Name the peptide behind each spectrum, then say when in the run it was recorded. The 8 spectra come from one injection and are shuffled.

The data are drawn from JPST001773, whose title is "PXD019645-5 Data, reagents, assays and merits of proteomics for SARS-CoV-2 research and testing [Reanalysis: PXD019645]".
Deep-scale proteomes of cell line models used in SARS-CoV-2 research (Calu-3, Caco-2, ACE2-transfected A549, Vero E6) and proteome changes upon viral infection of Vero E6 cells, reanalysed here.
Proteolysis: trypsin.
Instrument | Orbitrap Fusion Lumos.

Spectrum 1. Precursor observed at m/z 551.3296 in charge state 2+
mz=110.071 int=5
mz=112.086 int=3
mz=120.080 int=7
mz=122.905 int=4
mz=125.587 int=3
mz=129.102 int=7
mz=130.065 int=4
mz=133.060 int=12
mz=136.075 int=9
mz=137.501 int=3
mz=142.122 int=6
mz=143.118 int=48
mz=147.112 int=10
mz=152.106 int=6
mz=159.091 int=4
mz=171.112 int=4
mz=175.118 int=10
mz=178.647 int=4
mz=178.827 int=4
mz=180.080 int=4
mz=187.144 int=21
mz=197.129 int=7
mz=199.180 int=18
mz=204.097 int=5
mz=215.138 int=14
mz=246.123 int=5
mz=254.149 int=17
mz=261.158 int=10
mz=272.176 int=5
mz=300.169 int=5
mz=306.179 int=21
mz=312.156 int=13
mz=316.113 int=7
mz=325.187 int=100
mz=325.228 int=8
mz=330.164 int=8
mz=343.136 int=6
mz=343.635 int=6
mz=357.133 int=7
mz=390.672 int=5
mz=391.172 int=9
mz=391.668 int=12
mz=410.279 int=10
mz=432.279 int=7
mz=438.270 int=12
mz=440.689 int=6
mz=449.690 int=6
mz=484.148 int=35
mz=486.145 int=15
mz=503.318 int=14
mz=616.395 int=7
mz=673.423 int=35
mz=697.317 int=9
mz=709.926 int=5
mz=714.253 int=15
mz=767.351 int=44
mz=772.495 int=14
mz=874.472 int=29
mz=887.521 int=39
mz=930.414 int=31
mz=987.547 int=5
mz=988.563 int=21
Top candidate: LTDVGIATLAK - 99%
Fragment assignments:
y1-H2O: 129.10
y1: 147.11
a2: 187.14
b2-H2O: 197.13
b2: 215.14
b3-H2O: 312.16
b3: 330.16
y4: 432.28
y5: 503.32
y6: 616.40
y7: 673.42
y8: 772.50
y9: 887.52
y10: 988.56
RT (min): 10.3

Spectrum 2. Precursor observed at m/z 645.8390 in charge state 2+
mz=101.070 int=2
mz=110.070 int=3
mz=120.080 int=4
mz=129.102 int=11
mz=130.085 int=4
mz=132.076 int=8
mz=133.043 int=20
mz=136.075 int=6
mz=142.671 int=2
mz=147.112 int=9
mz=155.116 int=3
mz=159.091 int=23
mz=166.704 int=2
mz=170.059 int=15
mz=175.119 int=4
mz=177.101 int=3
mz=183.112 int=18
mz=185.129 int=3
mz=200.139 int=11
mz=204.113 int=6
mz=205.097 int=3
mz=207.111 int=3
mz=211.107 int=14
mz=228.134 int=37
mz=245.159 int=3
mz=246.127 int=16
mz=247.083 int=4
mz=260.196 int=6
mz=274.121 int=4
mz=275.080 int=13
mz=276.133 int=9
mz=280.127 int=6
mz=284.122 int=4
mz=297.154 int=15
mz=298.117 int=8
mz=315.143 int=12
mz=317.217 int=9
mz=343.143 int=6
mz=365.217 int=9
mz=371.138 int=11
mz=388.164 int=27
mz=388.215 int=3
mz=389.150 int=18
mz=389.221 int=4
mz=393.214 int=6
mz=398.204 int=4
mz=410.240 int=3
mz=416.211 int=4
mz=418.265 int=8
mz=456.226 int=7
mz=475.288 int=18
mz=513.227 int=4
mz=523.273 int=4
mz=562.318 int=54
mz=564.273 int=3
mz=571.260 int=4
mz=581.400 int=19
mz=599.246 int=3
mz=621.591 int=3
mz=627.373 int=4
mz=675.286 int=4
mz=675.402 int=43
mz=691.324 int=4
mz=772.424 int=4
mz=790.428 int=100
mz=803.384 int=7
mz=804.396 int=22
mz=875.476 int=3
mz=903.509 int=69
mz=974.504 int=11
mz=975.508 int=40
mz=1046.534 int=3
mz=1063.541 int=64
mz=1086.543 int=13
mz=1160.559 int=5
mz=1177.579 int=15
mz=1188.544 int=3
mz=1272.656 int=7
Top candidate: LNC[Carbamidomethyl]LDISGTGLK - 99%
Fragment assignments:
y1-H2O: 129.10
y1-NH3: 130.09
immonium C(cam): 133.04
y1: 147.11
a2: 200.14
b2-NH3: 211.11
b2: 228.13
internal-C[Carbamidomethyl]L-CO: 246.13
internal-NC[Carbamidomethyl]-CO: 247.08
y2: 260.20
internal-C[Carbamidomethyl]L: 274.12
internal-NC[Carbamidomethyl]: 275.08
y3: 317.22
b3-NH3: 371.14
b3: 388.16
internal-C[Carbamidomethyl]LD: 389.15
y4: 418.27
y5: 475.29
y10-H2O^2+: 523.27
y6: 562.32
b5-NH3: 599.25
y7: 675.40
y8-H2O: 772.42
y8: 790.43
y9: 903.51
y10: 1063.54
y11-NH3: 1160.56
y11: 1177.58
RT (min): 10.2

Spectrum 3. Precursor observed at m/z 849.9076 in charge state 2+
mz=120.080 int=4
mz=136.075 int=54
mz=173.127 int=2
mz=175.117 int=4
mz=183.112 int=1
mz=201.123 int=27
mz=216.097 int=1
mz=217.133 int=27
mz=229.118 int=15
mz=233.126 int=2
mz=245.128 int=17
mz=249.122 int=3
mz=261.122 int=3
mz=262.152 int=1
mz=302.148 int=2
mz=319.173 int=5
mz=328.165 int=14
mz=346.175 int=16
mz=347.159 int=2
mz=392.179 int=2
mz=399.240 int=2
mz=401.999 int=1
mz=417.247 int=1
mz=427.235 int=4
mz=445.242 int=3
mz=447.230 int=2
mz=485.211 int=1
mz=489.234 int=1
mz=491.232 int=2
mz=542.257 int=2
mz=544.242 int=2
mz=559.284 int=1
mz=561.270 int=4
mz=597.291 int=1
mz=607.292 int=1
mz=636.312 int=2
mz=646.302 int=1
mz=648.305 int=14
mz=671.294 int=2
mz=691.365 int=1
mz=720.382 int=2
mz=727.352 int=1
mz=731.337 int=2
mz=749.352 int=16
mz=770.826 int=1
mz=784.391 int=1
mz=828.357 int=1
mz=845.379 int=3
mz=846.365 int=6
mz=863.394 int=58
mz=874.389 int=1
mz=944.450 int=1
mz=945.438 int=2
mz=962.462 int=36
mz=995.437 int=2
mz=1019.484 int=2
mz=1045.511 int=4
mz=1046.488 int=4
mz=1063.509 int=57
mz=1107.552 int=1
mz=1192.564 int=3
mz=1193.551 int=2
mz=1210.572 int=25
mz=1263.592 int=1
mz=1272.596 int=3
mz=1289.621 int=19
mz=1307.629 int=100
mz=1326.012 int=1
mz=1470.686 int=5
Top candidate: DLYPFTVNTSNQGSR - 99%
Fragment assignments:
immonium F: 120.08
immonium Y: 136.08
y1: 175.12
a2: 201.12
internal-NT: 216.10
b2: 229.12
internal-YP-CO: 233.13
y2-NH3: 245.13
internal-FT: 249.12
internal-YP: 261.12
y2: 262.15
y3-NH3: 302.15
y3: 319.17
internal-PFT-H2O: 328.17
internal-PFT: 346.18
b3: 392.18
internal-PFTV: 445.24
y4: 447.23
b4: 489.23
y5-NH3: 544.24
internal-PFTVN: 559.28
y5: 561.27
y6: 648.31
y7-H2O: 731.34
y7: 749.35
y8-H2O: 845.38
y8-NH3: 846.37
y8: 863.39
y9-H2O: 944.45
y9-NH3: 945.44
y9: 962.46
y10-H2O: 1045.51
y10-NH3: 1046.49
y10: 1063.51
y11-H2O: 1192.56
y11-NH3: 1193.55
y11: 1210.57
y12-H2O: 1289.62
y12: 1307.63
y13: 1470.69
RT (min): 11.9

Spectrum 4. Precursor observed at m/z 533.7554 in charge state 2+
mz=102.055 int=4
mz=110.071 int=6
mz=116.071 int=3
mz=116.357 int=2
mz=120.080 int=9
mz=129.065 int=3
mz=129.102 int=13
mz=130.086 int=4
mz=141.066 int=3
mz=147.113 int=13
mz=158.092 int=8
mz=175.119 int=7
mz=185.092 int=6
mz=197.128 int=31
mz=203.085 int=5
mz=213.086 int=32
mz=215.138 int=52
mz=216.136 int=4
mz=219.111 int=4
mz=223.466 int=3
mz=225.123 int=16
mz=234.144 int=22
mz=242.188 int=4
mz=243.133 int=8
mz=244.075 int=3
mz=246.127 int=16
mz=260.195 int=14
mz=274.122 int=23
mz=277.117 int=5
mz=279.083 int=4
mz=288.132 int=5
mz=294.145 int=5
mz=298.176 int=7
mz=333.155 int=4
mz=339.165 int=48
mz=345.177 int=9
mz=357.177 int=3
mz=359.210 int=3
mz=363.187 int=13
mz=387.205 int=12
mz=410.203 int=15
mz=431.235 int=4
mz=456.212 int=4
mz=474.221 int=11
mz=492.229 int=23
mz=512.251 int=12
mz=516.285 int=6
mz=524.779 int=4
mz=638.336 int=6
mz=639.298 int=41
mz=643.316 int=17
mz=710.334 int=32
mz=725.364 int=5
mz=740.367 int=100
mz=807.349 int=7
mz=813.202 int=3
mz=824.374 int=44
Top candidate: ELNAFEESK - 99%
Fragment assignments:
a1: 102.06
immonium F: 120.08
y1-H2O: 129.10
y1-NH3: 130.09
y1: 147.11
a2: 215.14
y2-H2O: 216.14
internal-AF: 219.11
b2-H2O: 225.12
y2: 234.14
b2: 243.13
internal-FE: 277.12
internal-NAF: 333.16
b3-H2O: 339.17
y3-H2O: 345.18
b3: 357.18
y3: 363.19
b4-H2O: 410.20
y4-H2O: 474.22
y4: 492.23
y5: 639.30
y6: 710.33
y7-NH3: 807.35
y7: 824.37
RT (min): 6.8

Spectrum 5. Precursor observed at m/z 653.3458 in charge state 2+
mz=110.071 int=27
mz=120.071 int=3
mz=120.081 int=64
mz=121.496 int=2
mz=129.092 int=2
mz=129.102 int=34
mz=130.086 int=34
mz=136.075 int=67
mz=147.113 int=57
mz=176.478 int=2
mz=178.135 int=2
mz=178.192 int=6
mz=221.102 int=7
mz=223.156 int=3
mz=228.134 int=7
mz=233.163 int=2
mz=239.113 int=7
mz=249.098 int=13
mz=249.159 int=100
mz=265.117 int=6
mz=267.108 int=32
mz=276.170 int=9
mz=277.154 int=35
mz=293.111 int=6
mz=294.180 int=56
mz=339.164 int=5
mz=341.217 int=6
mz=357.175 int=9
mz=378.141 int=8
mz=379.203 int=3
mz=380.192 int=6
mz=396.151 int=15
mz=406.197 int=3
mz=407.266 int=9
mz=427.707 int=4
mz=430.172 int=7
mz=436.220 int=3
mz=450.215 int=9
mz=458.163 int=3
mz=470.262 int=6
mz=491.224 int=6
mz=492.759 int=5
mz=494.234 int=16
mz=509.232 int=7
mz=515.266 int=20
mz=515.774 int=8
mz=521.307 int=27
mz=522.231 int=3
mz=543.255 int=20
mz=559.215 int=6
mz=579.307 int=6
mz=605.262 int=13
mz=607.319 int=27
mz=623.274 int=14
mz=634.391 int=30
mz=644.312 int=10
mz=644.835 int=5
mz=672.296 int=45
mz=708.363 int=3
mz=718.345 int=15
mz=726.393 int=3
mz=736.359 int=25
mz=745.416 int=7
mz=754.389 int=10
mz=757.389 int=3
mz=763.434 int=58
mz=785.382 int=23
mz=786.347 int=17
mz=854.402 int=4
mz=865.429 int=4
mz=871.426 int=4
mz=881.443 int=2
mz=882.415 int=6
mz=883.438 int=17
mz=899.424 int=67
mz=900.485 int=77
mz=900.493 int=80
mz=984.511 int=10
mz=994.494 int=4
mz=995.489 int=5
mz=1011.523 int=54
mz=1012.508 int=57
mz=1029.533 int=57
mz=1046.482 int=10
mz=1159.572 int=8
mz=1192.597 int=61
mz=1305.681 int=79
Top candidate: LYEHEINLFK - 99%
Fragment assignments:
immonium H: 110.07
immonium F: 120.08
y1-H2O: 129.10
y1-NH3: 130.09
immonium Y: 136.08
y1: 147.11
internal-IN: 228.13
internal-EH-CO: 239.11
internal-EH-H2O: 249.10
a2: 249.16
internal-YE-CO: 265.12
internal-EH: 267.11
y2-H2O: 276.17
b2: 277.15
internal-YE: 293.11
y2: 294.18
internal-EIN-H2O: 339.16
internal-INL: 341.22
internal-EIN: 357.18
internal-EHE-H2O: 378.14
internal-HEI: 380.19
internal-EHE: 396.15
b3: 406.20
y3: 407.27
internal-YEH: 430.17
b7^2+: 450.22
internal-EINL: 470.26
internal-HEIN: 494.23
internal-EHEI: 509.23
y8^2+: 515.27
y4: 521.31
b4: 543.26
internal-YEHE: 559.22
y5: 634.39
precursor-NH3^2+: 644.84
b5: 672.30
y6-H2O: 745.42
a6: 757.39
y6: 763.43
b6: 785.38
a7: 871.43
b7: 899.42
y7: 900.49
a8: 984.51
b8-H2O: 994.49
b8-NH3: 995.49
y8-H2O: 1011.52
b8: 1012.51
y8: 1029.53
b9: 1159.57
y9: 1192.60
precursor: 1305.68
RT (min): 9.6

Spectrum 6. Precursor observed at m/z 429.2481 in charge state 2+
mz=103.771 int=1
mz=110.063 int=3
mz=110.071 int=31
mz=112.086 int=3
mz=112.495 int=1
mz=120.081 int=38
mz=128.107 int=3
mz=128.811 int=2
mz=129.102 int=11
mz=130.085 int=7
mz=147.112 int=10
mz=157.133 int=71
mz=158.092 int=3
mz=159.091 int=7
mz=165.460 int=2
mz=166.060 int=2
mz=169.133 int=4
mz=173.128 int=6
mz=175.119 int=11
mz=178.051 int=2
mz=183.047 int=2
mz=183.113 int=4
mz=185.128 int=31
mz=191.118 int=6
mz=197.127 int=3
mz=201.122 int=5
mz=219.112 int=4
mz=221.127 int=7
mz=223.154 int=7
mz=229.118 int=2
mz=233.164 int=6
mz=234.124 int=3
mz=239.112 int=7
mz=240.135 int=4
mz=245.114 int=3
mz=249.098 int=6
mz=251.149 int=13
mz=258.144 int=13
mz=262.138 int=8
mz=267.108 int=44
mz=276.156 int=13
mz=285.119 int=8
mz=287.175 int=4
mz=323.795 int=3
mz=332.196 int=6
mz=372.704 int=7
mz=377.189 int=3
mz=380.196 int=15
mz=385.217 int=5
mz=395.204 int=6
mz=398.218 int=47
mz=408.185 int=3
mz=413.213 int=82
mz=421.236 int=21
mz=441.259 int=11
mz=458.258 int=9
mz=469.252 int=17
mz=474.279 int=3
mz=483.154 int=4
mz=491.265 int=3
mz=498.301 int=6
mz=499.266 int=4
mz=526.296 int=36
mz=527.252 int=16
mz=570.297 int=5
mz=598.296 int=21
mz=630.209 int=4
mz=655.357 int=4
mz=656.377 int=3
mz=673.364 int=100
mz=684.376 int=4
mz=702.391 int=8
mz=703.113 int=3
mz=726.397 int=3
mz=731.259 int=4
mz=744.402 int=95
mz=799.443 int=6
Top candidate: LAFLHEK - 99%
Fragment assignments:
immonium H: 110.07
immonium F: 120.08
y1-H2O: 129.10
y1-NH3: 130.09
y1: 147.11
a2: 157.13
b2: 185.13
internal-AF-CO: 191.12
internal-AF: 219.11
internal-LH-CO: 223.15
internal-HE-CO: 239.11
internal-HE-H2O: 249.10
internal-LH: 251.15
y2-H2O: 258.14
internal-HE: 267.11
y2: 276.16
b3: 332.20
y6^2+: 372.70
y3-H2O: 395.20
internal-FLH: 398.22
y3: 413.21
internal-AFLH: 469.25
y4: 526.30
y5-H2O: 655.36
y5: 673.36
y6-H2O: 726.40
y6: 744.40
RT (min): 6.3

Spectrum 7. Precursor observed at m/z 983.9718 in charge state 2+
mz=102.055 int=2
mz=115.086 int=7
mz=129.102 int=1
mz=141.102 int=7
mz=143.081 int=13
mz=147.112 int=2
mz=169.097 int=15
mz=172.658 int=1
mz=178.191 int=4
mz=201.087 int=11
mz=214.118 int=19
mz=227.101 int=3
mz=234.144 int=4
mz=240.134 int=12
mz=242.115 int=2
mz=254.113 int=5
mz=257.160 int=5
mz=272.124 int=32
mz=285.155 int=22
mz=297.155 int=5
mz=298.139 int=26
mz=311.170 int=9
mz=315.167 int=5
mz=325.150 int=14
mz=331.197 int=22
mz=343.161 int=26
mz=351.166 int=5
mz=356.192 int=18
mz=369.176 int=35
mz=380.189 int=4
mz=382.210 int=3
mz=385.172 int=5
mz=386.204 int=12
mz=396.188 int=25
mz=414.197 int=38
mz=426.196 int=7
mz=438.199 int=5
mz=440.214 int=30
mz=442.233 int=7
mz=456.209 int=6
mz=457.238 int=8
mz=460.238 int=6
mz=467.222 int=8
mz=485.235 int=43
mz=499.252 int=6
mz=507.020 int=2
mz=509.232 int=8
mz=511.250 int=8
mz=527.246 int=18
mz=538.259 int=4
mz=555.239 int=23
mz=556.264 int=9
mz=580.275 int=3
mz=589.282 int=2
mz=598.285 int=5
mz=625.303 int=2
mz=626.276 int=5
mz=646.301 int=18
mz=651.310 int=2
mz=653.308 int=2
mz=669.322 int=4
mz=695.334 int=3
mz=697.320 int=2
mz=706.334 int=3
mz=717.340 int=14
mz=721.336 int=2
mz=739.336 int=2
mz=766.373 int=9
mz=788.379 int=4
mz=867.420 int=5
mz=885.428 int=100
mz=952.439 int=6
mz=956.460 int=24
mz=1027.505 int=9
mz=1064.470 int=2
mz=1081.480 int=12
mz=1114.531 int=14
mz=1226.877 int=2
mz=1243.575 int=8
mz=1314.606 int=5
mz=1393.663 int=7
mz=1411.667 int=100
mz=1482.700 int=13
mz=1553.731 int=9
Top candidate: AAEAAAAPAESAAPAAGEEPSK - 99%
Fragment assignments:
immonium E: 102.06
a2: 115.09
y1-H2O: 129.10
internal-AP-CO: 141.10
b2: 143.08
y1: 147.11
internal-AP: 169.10
internal-AE: 201.09
internal-AAA: 214.12
internal-EP: 227.10
y2: 234.14
internal-AAP: 240.13
b3-H2O: 254.11
b3: 272.12
internal-AAAA: 285.16
internal-PAAG: 297.16
internal-PAE: 298.14
internal-AAAP: 311.17
a4: 315.17
b4-H2O: 325.15
y3: 331.20
b4: 343.16
internal-APAE: 369.18
internal-PAES: 385.17
a5: 386.20
b5-H2O: 396.19
b5: 414.20
internal-PAAGE: 426.20
y4-H2O: 442.23
internal-PAESA: 456.21
a6: 457.24
y4: 460.24
b6-H2O: 467.22
b6: 485.24
internal-PAESAA: 527.25
b7-H2O: 538.26
internal-PAAGEE: 555.24
b7: 556.26
y5: 589.28
y6: 646.30
y15^2+: 706.33
y7: 717.34
y8: 788.38
y9-H2O: 867.42
y9: 885.43
y10: 956.46
y11: 1027.51
y12: 1114.53
y13: 1243.58
y14: 1314.61
y15-H2O: 1393.66
y15: 1411.67
y16: 1482.70
y17: 1553.73
RT (min): 6.2

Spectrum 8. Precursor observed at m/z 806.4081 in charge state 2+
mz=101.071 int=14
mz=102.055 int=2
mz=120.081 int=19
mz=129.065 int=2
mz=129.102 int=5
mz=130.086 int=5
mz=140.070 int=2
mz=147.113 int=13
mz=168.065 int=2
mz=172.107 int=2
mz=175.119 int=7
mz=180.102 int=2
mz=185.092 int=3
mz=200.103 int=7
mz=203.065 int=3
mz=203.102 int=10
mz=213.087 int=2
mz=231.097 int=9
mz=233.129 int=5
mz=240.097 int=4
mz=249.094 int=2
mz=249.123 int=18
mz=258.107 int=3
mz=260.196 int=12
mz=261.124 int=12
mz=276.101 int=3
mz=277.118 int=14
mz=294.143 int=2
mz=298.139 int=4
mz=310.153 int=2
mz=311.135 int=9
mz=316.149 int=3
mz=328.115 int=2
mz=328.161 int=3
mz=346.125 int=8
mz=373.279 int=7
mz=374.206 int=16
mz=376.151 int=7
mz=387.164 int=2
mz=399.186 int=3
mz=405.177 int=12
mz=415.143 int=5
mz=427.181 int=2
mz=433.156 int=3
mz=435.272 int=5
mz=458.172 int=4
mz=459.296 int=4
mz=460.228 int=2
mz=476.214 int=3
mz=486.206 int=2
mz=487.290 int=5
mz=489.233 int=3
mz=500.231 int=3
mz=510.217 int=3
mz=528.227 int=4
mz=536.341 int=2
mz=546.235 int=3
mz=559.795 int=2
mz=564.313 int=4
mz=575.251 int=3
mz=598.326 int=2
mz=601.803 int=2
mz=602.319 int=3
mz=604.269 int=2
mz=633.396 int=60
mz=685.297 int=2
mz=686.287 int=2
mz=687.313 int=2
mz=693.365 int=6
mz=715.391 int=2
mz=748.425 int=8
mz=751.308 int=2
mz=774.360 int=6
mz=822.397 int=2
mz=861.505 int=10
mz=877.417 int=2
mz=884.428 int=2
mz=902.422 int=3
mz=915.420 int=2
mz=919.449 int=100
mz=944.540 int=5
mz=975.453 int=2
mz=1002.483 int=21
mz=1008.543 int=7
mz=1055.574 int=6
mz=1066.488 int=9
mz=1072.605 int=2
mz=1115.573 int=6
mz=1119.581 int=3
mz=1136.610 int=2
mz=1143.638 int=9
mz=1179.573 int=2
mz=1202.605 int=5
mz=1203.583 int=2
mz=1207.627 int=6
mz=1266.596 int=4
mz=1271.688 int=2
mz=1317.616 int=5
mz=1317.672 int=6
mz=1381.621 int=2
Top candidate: FEQAQM[Oxidation]LDPYLIK - 99%
Fragment assignments:
immonium Q: 101.07
immonium E: 102.06
immonium F: 120.08
y1-H2O: 129.10
y1-NH3: 130.09
y1: 147.11
a2: 249.12
y2: 260.20
b2: 277.12
internal-QAQ: 328.16
y3: 373.28
internal-PYL: 374.21
internal-M[Oxidation]LD: 376.15
b3-H2O: 387.16
b3: 405.18
b4: 476.21
internal-PYLI: 487.29
internal-LDPY: 489.23
y4: 536.34
y9-H2O^2+: 559.80
b5: 604.27
y5: 633.40
b6-CH4SO: 687.31
y6: 748.43
b6: 751.31
y7: 861.51
b8-CH4SO: 915.42
y8-CH4SO: 944.54
y8: 1008.54
y9-CH4SO: 1072.61
y9-NH3: 1119.58
y9: 1136.61
y10-CH4SO: 1143.64
y10: 1207.63
y11-CH4SO: 1271.69
y11-H2O: 1317.67
RT (min): 11.7